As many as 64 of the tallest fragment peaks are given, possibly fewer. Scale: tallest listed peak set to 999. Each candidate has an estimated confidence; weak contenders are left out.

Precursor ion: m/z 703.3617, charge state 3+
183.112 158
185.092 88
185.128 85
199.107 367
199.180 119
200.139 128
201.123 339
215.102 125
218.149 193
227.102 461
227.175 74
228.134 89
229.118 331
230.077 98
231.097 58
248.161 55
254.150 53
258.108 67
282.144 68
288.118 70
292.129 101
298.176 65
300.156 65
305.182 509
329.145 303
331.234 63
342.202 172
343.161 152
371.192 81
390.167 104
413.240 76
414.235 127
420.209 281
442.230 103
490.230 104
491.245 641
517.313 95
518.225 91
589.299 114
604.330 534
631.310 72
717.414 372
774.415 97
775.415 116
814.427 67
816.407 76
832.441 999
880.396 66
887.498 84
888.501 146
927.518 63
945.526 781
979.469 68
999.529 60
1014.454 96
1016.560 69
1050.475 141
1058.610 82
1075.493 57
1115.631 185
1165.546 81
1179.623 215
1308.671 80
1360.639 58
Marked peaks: y2 at 248.161 | y3 at 305.182 | y4 at 420.209 | y5 at 491.245 | y6 at 604.330 | y7 at 717.414 | y8 at 832.441 | y9 at 945.526 | y10 at 1058.610 | y11 at 1115.631 | b2 at 215.102 | b3 at 329.145 | b4 at 442.230 | b5 at 589.299 | b10 at 1050.475 | y8-H2O at 814.427 | y9-H2O at 927.518 | a4 at 414.235 | LA internal at 185.128 | II-CO internal at 199.180 | NL-CO internal at 200.139 | ID-CO internal at 201.123 | II internal at 227.175 | NL internal at 228.134 | ID internal at 229.118 | DN internal at 230.077 | TE internal at 231.097 | EGI-H2O internal at 282.144 | TEG internal at 288.118 | EGI internal at 300.156 | IID internal at 342.202 | DNL internal at 343.161 | EGII internal at 413.240 | DNLF internal at 490.230
Call: VDNLFSSTEGIIDLLADGTK (confidence 99%)
Monoisotopic mass: 2107.0685 Da; Intensity explained: 69%; Bonds covered: 14 of 19; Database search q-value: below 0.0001; Protein match: arsenite-transporting ATPase (CT0980, Q8KDR5); Organism: Chlorobaculum tepidum

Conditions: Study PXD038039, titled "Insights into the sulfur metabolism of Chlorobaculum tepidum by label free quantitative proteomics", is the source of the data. Organism of origin: Chlorobaculum tepidum TLS. Experimental condition: material: whole cell lysate; time: 20 hours post incubation. Digestion enzyme: trypsin. Peptide fragmentation: HCD.